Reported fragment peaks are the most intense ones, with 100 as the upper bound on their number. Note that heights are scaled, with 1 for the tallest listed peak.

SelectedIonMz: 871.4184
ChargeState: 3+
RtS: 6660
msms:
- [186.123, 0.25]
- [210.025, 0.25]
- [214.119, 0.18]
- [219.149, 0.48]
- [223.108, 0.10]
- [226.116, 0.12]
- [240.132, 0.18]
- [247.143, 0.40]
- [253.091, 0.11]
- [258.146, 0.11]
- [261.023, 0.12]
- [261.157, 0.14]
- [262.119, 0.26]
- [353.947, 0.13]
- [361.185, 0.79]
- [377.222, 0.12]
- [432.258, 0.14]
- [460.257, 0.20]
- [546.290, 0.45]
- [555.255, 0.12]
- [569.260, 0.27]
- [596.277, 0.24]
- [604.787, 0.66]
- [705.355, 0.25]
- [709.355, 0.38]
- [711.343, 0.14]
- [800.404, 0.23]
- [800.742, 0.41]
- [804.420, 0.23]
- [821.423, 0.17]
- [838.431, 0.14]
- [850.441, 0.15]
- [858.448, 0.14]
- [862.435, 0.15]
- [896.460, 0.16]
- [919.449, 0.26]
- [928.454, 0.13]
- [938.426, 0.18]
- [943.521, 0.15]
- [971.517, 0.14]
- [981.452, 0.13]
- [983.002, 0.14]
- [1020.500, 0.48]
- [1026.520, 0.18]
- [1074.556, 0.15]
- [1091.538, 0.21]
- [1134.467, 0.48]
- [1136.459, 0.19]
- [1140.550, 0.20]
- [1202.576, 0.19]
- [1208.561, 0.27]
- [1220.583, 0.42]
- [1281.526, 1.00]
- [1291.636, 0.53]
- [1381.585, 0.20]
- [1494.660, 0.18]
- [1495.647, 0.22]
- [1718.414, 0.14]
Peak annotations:
377.222	y3
705.355	y6
804.420	y7
919.449	y8
1020.500	y9
1091.538	y10
1220.583	y11
1291.636	y12
938.426	b9
569.260	b11^2
1208.561	b12
604.787	b12^2
1202.576	y11-18
596.277	b12-17^2
Match: GVDSNSHQLAQALAEATDVEAQMVK [90%]
Formula: C108H178N32O41S | Calculated mass: 2611.2548 Da | Precursor mass error: -8.2 ppm | Share of listed intensity explained: 30% | Backbone bonds with an ion: 11 of 24 | Species: Cricetulus griseus | Measured neutral mass: 2611.233 Da | Stretches of unproven order: G1-L9, A10-Q11, E20-Q22, M23-K25

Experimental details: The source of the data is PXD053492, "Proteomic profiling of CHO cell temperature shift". Sample: Cricetulus griseus. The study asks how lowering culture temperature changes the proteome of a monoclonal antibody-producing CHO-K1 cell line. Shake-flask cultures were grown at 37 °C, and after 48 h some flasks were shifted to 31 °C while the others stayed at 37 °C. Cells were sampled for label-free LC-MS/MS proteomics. Conditions of this sample: strain: CHO-K1 (monoclonal antibody producing); material: cells; medium: SFM-II; treatment: 37 °C (no shift). Digest: trypsin. Acquisition details: instrument Orbitrap Eclipse, fragmentation HCD.